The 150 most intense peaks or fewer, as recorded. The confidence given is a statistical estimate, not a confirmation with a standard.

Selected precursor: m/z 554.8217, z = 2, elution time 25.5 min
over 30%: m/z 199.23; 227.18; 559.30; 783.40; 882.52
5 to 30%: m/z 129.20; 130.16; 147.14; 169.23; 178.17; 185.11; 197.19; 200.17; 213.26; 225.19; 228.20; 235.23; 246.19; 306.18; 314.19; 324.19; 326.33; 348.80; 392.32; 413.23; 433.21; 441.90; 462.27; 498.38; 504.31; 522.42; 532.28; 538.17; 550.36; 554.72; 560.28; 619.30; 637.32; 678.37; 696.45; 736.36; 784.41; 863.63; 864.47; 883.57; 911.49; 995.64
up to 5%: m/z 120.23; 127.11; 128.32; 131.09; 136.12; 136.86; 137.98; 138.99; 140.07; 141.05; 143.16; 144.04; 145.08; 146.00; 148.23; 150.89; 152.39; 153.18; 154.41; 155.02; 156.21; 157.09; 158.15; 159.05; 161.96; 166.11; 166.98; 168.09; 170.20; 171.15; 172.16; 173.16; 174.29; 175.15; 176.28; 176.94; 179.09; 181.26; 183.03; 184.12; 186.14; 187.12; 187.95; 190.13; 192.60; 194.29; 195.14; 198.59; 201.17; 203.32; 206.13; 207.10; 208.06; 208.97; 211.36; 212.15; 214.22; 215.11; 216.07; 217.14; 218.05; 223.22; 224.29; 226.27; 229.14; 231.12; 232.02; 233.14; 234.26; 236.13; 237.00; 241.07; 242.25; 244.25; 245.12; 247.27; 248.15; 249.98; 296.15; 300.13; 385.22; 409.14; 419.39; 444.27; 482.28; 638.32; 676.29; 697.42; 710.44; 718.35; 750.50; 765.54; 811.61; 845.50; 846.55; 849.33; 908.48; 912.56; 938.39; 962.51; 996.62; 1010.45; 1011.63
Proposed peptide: LLVSHPSEVK
Confidence in the match: 99%
Other possibilities: -
Mods: none | Elemental formula: C50H85N13O15 | Calculated monoisotopic mass: 1107.6288 Da | Share of listed intensity explained: 64% | Bond coverage: 8 of 9 | Organism: Mycolicibacterium smegmatis | Order not shown by the fragments: S7-E8
Peak annotations: y5 = 559.30; a2 = 199.23; b2 = 227.18; y8 = 882.52; y7 = 783.40; y1 = 147.14; y2 = 246.19; b4 = 413.23; y8^2 = 441.90; y1-H2O = 129.20; y6 = 696.45; y6^2 = 348.80; y8 iso1 = 883.57; y7^2 = 392.32; y9^2 = 498.38; y7 iso1 = 784.41; y5 iso1 = 560.28; b6^2 = 324.19; b5 = 550.36; y9 = 995.64; y4 = 462.27; y6-H2O = 678.37; b5-H2O = 532.28; b3 = 326.33; a4 = 385.22; b8-H2O = 845.50; y4-H2O = 444.27; b9 = 962.51; y9 iso1 = 996.62; y6 iso1 = 697.42

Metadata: The biological source of the sample is Mycolicibacterium smegmatis. Sample conditions: material: whole cells; medium: Middlebrook 7H9; time: mid-exponential phase (OD600 0.8); genotype: wild type. Proteolytic enzyme: trypsin. The instrument used was Orbitrap Fusion. Fragment m/z values are accurate only to about 0.5.